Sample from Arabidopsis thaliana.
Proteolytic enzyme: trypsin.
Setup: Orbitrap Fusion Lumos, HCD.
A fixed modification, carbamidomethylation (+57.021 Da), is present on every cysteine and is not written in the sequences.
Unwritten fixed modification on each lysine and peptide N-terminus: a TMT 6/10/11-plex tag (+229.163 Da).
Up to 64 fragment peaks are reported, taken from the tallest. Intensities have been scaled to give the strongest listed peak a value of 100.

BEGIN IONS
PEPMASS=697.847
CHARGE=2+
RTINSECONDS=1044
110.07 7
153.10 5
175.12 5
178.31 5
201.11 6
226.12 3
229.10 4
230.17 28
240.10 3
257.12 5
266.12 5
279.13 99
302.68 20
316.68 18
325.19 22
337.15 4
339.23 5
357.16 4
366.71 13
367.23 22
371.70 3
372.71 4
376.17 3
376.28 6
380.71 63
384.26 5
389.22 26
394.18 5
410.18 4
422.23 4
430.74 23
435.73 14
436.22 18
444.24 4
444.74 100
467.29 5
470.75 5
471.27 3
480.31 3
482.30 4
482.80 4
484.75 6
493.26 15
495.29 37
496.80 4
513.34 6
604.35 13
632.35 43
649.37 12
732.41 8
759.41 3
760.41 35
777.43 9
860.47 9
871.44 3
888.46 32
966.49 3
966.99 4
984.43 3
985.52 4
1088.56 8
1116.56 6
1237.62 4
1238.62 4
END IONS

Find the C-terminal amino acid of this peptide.
Y (tyrosine).

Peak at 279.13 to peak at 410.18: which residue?
It works out to 131.05, which fits methionine (M) (residue mass 131.04).

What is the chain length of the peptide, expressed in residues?
Residue count: 9.

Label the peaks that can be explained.
y_2 +PY: 279.13
y_3 +M: 410.18
b_1 +H: 367.23
b_2 +Q: 495.29
b_3 +H: 632.35
b_4 +Q: 760.41
b_4²⁺: 380.71
b_5 +Q: 888.46
b_5²⁺: 444.74
b_6 +P: 985.52
b_6²⁺: 493.26
b_7 +M: 1116.56
b_4-H2O²⁺: 371.70
b_5-NH3: 871.44
b_5-H2O²⁺: 435.73
b_5-NH3²⁺: 436.22
b_6-NH3²⁺: 484.75
a_1: 339.23
a_2: 467.29
a_3: 604.35
a_4: 732.41
a_5: 860.47
a_7: 1088.56
internal PM-CO: 201.11
internal QP: 226.12
internal PM: 229.10
internal QQ: 257.12
internal QH: 266.12
internal QPM: 357.16
internal QHQ: 394.18
imm H: 110.07
tag ion: 230.17

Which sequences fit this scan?
HQHQQPMPY (high)

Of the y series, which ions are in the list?
y2 and y3.

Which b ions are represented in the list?
b1, b2, b3, b4, b5, b6 and b7.

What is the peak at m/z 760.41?
The peak at m/z 760.41 is the ion b_4, which here means the first 4 residues (HQHQ), charge 1+.